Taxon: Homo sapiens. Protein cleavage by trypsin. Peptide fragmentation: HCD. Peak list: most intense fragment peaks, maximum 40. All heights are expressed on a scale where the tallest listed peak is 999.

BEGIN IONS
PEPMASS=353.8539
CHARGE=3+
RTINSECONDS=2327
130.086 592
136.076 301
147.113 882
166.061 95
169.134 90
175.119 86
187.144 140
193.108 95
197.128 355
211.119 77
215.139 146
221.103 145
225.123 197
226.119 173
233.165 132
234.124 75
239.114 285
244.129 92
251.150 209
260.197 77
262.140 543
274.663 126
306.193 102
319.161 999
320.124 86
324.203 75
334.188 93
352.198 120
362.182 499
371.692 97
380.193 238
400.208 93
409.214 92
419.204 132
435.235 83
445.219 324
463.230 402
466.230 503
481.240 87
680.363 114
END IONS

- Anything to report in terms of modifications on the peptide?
  Yes, report acetylation on the N-terminus.

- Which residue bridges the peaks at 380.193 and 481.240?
  For a gap of 101.047, the match is threonine (T), with residue mass 101.048.

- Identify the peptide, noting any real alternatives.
  [Acetyl]-SLHTLFGDK
Confidence in the match: 99%
Other contenders: none found

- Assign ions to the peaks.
  319.161  y3
147.113  y1
130.086  y1-17
262.140  y2
466.230  y4
362.182  b3-18
463.230  b4-18
239.114  int(HT)
380.193  b3
251.150  int(LH)
225.123  b2-18
215.139  a2
221.103  int(HT-18)
352.198  a3
680.363  y6
400.208  y7-18^2
409.214  y7^2
244.129  y2-18
481.240  b4
320.124  int(FGD)
211.119  int(HT-28)

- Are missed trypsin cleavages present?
  Missed cleavages: none.

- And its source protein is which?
  Albumin (ALB, P02768), residues 89 to 97.

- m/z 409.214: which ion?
  The ion at m/z 409.214 is y7^2, corresponding to the last 7 residues (HTLFGDK), charge 2+.

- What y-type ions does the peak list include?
  y1, y2, y3, y4, y6 and y7.